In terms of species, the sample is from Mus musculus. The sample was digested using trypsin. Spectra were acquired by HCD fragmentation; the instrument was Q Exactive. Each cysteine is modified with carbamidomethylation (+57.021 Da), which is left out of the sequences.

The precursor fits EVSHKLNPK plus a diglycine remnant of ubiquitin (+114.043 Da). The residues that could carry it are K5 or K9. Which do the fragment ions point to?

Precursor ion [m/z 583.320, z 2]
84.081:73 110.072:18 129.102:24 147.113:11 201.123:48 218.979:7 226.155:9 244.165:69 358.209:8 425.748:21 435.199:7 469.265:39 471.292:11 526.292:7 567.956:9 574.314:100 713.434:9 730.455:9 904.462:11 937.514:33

The assignment to K5 agrees with y1 at 147.113, y2 at 244.165 and y4 at 471.292, while the assignment to K9 does not. The answer is K5, corresponding to EVSHK[+114.0429]LNPK.

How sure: secure, 99%
Assignments: immonium K-NH3 84.081; immonium H 110.072; y1-H2O 129.102; y1 147.113; a2 201.123; y2-H2O 226.155; y2 244.165; y3 358.209; y6²⁺ 425.748; b4-H2O 435.199; y7²⁺ 469.265; y4 471.292; p-H2O²⁺ 574.314; y5 713.434; b7-H2O 904.462; y7 937.514